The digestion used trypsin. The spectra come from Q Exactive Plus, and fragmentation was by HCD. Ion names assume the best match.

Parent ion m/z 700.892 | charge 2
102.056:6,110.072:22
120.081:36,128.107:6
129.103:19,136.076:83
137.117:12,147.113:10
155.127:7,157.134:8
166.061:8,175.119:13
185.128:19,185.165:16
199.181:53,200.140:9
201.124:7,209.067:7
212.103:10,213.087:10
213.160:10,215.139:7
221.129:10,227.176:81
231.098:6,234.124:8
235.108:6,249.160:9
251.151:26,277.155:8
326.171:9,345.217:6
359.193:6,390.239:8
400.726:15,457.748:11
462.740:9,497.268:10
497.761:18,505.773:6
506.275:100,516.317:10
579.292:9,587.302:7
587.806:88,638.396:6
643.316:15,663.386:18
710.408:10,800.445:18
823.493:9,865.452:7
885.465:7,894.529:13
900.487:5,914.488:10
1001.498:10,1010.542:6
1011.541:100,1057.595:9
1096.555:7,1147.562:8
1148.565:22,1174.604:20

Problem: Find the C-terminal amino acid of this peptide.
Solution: Residue: arginine (R).

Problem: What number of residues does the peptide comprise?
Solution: A total of 11 residues.

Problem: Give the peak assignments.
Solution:
185.128,y1
516.317,y4
663.386,y5
800.445,y6
400.726,y6++
914.488,y7
457.748,y7++
1011.541,y8
506.275,y8++
1174.604,y9
587.806,y9++
227.176,b2
390.239,b3
885.465,b7
497.761,y8-NH3++
579.292,y9-NH3++
199.181,a2
212.103,internal-PN
249.160,internal-LY-CO
277.155,internal-LY
110.072,imm(H)
120.081,imm(F)
136.076,imm(Y)

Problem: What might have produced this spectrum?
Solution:
  LLYPNHFFLAR[+10.0083]	very strong, 99%

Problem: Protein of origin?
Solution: protein-serine/threonine phosphatase (PpD3, Q9VH81), residues 313 to 323.

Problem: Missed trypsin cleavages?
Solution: Missed sites: 0.

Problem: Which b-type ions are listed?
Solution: b2, b3 and b7.